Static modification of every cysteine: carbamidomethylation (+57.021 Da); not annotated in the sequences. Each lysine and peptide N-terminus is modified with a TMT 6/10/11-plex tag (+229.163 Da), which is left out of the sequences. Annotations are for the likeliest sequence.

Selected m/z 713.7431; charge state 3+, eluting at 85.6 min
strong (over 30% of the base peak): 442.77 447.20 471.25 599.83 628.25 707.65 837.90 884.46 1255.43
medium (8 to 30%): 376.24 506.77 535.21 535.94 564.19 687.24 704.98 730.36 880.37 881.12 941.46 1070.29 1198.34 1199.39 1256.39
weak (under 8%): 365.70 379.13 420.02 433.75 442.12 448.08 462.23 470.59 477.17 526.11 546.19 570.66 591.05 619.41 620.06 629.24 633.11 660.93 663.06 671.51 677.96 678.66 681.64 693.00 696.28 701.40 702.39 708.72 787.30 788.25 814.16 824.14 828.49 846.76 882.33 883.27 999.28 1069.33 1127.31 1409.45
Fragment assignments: 376.24 y1 +K, 447.20 y2 +A, 546.19 y3 +V, 730.36 y5 +PS, 365.70 y5++, 787.30 y6 +G, 884.46 y7 +P, 442.77 y7++, 941.46 y8 +G, 506.77 y9++ +A, 535.21 y10++ +G, 570.66 y11++ +A, 471.25 b2 +LQ, 701.40 b4 +ET, 564.19 b9++, 599.83 b10++ +A, 628.25 b11++ +G, 696.28 b13-H2O++, 837.90 b16-H2O++, 707.65 parent-H2O+++, 448.08 y2 isotope
Peptide call: LQETLGQAGAGPGPSVAK, 99%
Mods: only the fixed ones | Theoretical neutral mass: 2138.2101 Da | Precursor mass error: -1.2 ppm | Matched intensity: 70% | Cleavages seen: 12 of 17 | Protein: Tyrosine-protein phosphatase non-receptor type 23 (Ptpn23, Q6PB44) | Protein's organism: Mus musculus | Residues whose order the peaks leave open: L1-Q2, E3-T4, L5-Q7, P14-S15

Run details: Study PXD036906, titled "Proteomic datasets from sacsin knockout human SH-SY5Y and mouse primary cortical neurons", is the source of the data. In terms of species, the sample is from Mus musculus. Proteolytic enzyme: trypsin. Which fragmentation method? CID. Fragment tolerance: 0.5 m/z.